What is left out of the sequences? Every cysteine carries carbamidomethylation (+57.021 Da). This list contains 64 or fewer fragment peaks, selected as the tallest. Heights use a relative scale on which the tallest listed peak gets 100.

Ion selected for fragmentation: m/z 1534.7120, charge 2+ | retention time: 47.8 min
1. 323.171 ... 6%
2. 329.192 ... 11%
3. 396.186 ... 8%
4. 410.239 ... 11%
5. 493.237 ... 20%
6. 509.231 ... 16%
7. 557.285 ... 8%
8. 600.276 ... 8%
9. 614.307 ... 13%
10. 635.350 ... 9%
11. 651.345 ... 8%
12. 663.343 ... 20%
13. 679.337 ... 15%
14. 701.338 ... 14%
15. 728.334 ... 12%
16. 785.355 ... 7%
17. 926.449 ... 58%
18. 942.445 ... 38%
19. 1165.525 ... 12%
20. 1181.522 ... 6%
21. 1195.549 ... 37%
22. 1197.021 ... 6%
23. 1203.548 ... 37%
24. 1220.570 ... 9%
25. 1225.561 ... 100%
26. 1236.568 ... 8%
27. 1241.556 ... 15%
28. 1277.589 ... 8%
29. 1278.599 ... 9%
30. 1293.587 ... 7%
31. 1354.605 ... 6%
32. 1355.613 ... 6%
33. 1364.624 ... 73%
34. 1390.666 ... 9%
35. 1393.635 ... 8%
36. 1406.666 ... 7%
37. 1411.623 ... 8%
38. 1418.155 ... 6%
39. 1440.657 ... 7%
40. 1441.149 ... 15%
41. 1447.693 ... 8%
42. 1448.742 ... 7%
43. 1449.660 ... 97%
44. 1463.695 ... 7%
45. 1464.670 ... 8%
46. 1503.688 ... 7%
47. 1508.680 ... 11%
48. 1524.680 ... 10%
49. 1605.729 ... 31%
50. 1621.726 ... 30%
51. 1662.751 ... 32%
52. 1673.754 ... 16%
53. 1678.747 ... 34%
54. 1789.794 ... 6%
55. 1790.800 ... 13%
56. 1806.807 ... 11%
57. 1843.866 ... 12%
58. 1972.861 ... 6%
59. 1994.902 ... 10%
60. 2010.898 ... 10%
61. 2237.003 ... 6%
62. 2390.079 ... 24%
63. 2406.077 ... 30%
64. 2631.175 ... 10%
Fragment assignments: [(323.171, "b4-18"), (329.192, "y3"), (396.186, "internal P[Oxidation]GPQ"), (509.231, "internal P[Oxidation]GPP[Oxidation]GA"), (557.285, "y5"), (600.276, "internal P[Oxidation]GPQGF"), (614.307, "y6"), (651.345, "a8"), (679.337, "b8"), (701.338, "y7"), (926.449, "y10"), (1195.549, "y25^2"), (1225.561, "y13"), (1278.599, "b14"), (1354.605, "y14"), (1355.613, "y29-18^2"), (1364.624, "y29^2"), (1406.666, "b15"), (1411.623, "y15"), (1440.657, "y31-18^2"), (1441.149, "y31-17^2"), (1449.660, "y31^2"), (1463.695, "b16"), (1508.680, "y16"), (1605.729, "y17"), (1662.751, "y18"), (1790.800, "y19"), (1843.866, "b20"), (1994.902, "y21"), (2390.079, "y25"), (2631.175, "y28")]
Candidates, best first:
- GLP[Oxidation]GPP[Oxidation]GAP[Oxidation]GPQGFQGPPGEP[Oxidation]GEPGASGPMGPR - 40%
- GLP[Oxidation]GPP[Oxidation]GAPGPQGFQGPP[Oxidation]GEP[Oxidation]GEPGASGPMGPR - 10%
- GLP[Oxidation]GPPGAP[Oxidation]GPQGFQGPP[Oxidation]GEPGEP[Oxidation]GASGPMGPR - 10%
- GLP[Oxidation]GPPGAP[Oxidation]GPQGFQGPP[Oxidation]GEP[Oxidation]GEPGASGPMGPR - 10%
- something else - 30%
The peaks do not settle the modification site.
Observed mass: 3067.409 Da

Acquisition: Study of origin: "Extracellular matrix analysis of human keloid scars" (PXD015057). Material from Homo sapiens was analysed. The protease here was trypsin. Acquisition instrument: Q Exactive.